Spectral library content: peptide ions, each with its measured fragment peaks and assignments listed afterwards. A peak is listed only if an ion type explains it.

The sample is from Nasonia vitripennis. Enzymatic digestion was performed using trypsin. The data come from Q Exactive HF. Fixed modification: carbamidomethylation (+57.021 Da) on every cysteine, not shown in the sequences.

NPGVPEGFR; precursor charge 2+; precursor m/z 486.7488
70.066 12.4 <immonium P>
72.081 53.1 <immonium V>
120.081 2.8 <immonium F>
155.081 14.0 <internal PG>
175.119 4.8 <y1>
184.108 7.9 <a2>
195.076 6.0 <b2-NH3>
212.103 29.6 <b2>
251.114 4.8 <b3-H2O>
252.097 8.9 <b3-NH3>
254.149 8.3 <internal PGV>
269.124 22.0 <b3>
303.155 10.1 <y5++>
340.197 6.7 <a4>
351.165 7.5 <b4-NH3>
368.191 5.4 <b4>
379.207 9.6 <y3>
429.725 9.3 <y8++>
477.743 2.5 <prec-H2O++>
508.251 4.0 <y4>
587.288 3.2 <y5-H2O>
588.277 3.8 <y5-NH3>
605.303 100.0 <y5>
704.374 10.2 <y6>
761.399 18.3 <y7>
Chance of being right: 0.99

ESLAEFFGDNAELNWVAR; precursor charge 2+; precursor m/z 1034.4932
159.092 13.9 <immonium W>
175.119 25.8 <y1>
185.128 6.0 <internal LA>
199.071 10.1 <b2-H2O>
201.086 22.5 <internal AE>
201.123 9.8 <internal SL>
228.134 6.1 <internal LN>
246.155 19.3 <y2>
277.118 10.5 <internal EF>
312.153 31.7 <b3-H2O>
330.165 17.6 <b3>
345.223 14.9 <y3>
348.153 5.6 <internal AEF>
383.191 24.7 <b4-H2O>
401.203 11.1 <b4>
512.235 16.8 <b5-H2O>
530.247 13.5 <b5>
531.300 16.5 <y4>
645.351 22.7 <y5>
659.305 10.6 <b6-H2O>
677.315 5.7 <b6>
758.432 26.0 <y6>
887.470 24.8 <y7>
917.453 17.4 <y16-H2O++>
958.518 17.1 <y8>
1055.539 11.7 <y9-NH3>
1072.547 28.4 <y9>
1187.578 22.1 <y10>
1227.593 11.5 <y11-NH3>
1244.598 100.0 <y11>
1391.671 75.9 <y12>
1538.736 51.8 <y13>
1667.782 21.3 <y14>
1738.787 5.1 <y15>
Chance of being right: 0.99

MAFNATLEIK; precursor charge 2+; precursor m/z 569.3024
84.045 10.5 <immonium E-H2O>
84.081 23.2 <immonium K-NH3>
86.097 100.0 <immonium L/I>
87.056 5.6 <immonium N>
102.055 10.8 <immonium E>
104.053 44.2 <immonium M>
120.081 94.2 <immonium F>
129.102 45.2 <y1-H2O>
130.086 14.4 <y1-NH3>
147.112 35.4 <y1>
175.090 56.1 <a2>
187.143 5.9 <internal TL-CO>
197.128 9.1 <internal TL-H2O>
203.085 47.8 <b2>
215.138 9.6 <internal TL>
243.135 5.0 <internal LE>
260.196 19.8 <y2>
262.118 9.2 <internal FN>
333.154 4.2 <internal AFN>
344.180 4.8 <internal TLE>
350.152 5.3 <b3>
371.229 6.6 <y3-H2O>
389.238 6.3 <y3>
502.327 7.2 <y4>
603.372 15.9 <y5>
674.411 19.0 <y6>
788.449 34.0 <y7>
918.485 4.1 <y8-NH3>
935.519 30.9 <y8>
1006.556 14.0 <y9>
Chance of being right: 0.99